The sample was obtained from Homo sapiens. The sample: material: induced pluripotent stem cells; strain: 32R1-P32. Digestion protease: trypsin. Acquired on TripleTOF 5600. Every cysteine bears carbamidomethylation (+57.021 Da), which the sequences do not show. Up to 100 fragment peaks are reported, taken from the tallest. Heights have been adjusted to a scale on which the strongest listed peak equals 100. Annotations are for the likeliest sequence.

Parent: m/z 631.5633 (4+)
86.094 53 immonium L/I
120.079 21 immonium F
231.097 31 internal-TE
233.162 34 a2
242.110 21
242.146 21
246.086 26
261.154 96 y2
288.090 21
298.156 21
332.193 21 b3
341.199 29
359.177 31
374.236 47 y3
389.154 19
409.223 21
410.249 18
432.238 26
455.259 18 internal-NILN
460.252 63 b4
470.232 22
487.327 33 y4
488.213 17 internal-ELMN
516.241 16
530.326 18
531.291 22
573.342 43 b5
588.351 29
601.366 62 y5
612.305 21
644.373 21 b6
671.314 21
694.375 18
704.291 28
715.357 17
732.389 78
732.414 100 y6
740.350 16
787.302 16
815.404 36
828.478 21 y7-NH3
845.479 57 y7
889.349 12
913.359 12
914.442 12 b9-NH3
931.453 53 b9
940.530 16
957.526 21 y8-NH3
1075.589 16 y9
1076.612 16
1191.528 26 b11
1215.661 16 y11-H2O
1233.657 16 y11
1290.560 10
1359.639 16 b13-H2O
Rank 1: LFAQLAGDDMEVSATELMNILNK, probability 99%
Calculated mass: 2522.2397 Da | Error: -6.2 ppm | Cleavages seen: 14 of 22 | Observed mass: 2522.224 Da | Order not shown by the fragments: L1-A3, G7-D9, M10-E11, S13-A14, T15-E16, N22-K23